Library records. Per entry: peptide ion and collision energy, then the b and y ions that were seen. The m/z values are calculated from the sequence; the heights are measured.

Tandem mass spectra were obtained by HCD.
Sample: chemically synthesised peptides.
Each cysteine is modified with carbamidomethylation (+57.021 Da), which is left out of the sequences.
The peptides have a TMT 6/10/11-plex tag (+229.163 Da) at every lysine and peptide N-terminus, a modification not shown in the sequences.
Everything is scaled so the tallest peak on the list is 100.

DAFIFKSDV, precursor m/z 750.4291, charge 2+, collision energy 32
345.197 23 b1
416.234 13 b2
563.303 18 b3
590.860 23 b6^2
634.376 10 b7^2
676.387 24 b4
677.403 13 y4
691.890 100 b8^2
823.455 9 b5
824.472 20 y5
937.556 10 y6
1084.624 10 y7
1155.661 11 y8

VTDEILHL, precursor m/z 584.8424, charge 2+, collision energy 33
269.161 80 y2
329.239 5 b1
382.245 10 y3
430.286 2 b2
495.329 2 y4
519.295 31 b7^2
545.313 16 b3
624.372 3 y5
674.356 40 b4
787.440 73 b5
840.446 1 y7
900.524 100 b6

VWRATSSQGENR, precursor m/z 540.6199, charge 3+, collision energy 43
175.119 100 y1
289.162 56 y2
329.239 34 b1
336.213 15 b3^2
422.256 3 b5^2
465.772 3 b6^2
475.226 24 y4
509.288 11 b7^2
515.318 19 b2
573.317 22 b8^2
601.828 22 b9^2
603.284 12 y5
646.311 8 y11^2
666.349 18 b10^2
690.317 17 y6
723.370 15 b11^2
777.349 22 y7
878.396 13 y8
949.433 16 y9

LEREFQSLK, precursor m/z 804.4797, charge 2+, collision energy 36
343.254 22 b1
376.276 100 y1
472.297 23 b2
489.360 25 y2
516.787 7 b6^2
560.303 13 b7^2
568.835 70 y7^2
576.392 30 y3
616.845 5 b8^2
628.398 19 b3
633.356 5 y8^2
704.450 17 y4
757.441 18 b4
851.519 27 y5
904.509 13 b5
980.561 29 y6
1032.568 10 b6
1119.600 20 b7
1136.662 12 y7
1232.684 25 b8
1265.705 5 y8

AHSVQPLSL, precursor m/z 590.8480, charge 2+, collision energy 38
110.071 1 imm. H
132.102 3 y1
219.134 12 y2
301.207 6 b1
312.687 12 b4^2
332.218 2 y3
376.716 100 b5^2
425.243 12 b6^2
429.271 12 y4
438.266 16 b2
481.785 1 b7^2
525.298 29 b3
624.367 42 b4
752.425 56 b5